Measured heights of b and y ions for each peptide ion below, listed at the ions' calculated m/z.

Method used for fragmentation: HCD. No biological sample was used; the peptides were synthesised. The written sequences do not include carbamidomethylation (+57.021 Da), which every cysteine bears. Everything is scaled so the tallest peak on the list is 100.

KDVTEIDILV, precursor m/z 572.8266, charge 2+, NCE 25
mz 118.086 intensity 22 [y_1]; mz 231.170 intensity 44 [y_2]; mz 244.129 intensity 1 [b_2]; mz 343.198 intensity 2 [b_3]; mz 343.690 intensity 1 [b_6 2+]; mz 344.254 intensity 1 [y_3]
mz 401.203 intensity 7 [b_7 2+]; mz 444.245 intensity 4 [b_4]; mz 457.745 intensity 26 [b_8 2+]; mz 459.281 intensity 2 [y_4]; mz 514.287 intensity 18 [b_9 2+]; mz 573.288 intensity 12 [b_5]
mz 686.372 intensity 7 [b_6]; mz 701.408 intensity 1 [y_6]; mz 801.399 intensity 33 [b_7]; mz 914.483 intensity 100 [b_8]; mz 1027.567 intensity 29 [b_9]

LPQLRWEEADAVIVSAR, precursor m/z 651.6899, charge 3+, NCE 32
mz 175.119 intensity 14 [y_1]; mz 211.144 intensity 13 [b_2]; mz 333.188 intensity 22 [y_3]; mz 339.203 intensity 3 [b_3]; mz 432.257 intensity 56 [y_4]; mz 526.780 intensity 3 [b_8 2+]
mz 545.341 intensity 100 [y_5]; mz 562.298 intensity 4 [b_9 2+]; mz 619.812 intensity 35 [b_10 2+]; mz 644.409 intensity 33 [y_6]; mz 655.330 intensity 14 [b_11 2+]; mz 715.446 intensity 17 [y_7]
mz 751.392 intensity 14 [y_13 2+]; mz 807.934 intensity 10 [y_14 2+]; mz 830.473 intensity 20 [y_8]; mz 871.963 intensity 45 [y_15 2+]; mz 901.510 intensity 5 [y_9]; mz 920.489 intensity 42 [y_16 2+]
mz 923.510 intensity 4 [b_7]; mz 1030.553 intensity 4 [y_10]; mz 1052.552 intensity 3 [b_8]; mz 1238.616 intensity 9 [b_10]; mz 1309.654 intensity 4 [b_11]

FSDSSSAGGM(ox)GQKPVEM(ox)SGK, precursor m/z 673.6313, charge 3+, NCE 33
mz 147.113 intensity 11 [y_1]; mz 204.134 intensity 21 [y_2]; mz 235.108 intensity 91 [b_2]; mz 291.166 intensity 32 [y_3]; mz 350.135 intensity 38 [b_3]; mz 382.186 intensity 6 [y_7 2+]
mz 437.167 intensity 18 [b_4]; mz 438.202 intensity 25 [y_4]; mz 524.199 intensity 6 [b_5]; mz 538.774 intensity 3 [y_10 2+]; mz 567.244 intensity 24 [y_5]; mz 612.292 intensity 6 [y_11 2+]
mz 666.313 intensity 7 [y_6]; mz 669.313 intensity 65 [y_13 2+]; mz 704.832 intensity 52 [y_14 2+]; mz 748.348 intensity 69 [y_15 2+]; mz 763.365 intensity 100 [y_7]; mz 791.864 intensity 72 [y_16 2+]
mz 835.380 intensity 67 [y_17 2+]; mz 891.460 intensity 18 [y_8]; mz 892.893 intensity 67 [y_18 2+]; mz 936.409 intensity 54 [y_19 2+]; mz 1076.541 intensity 15 [y_10]; mz 1337.619 intensity 8 [y_13]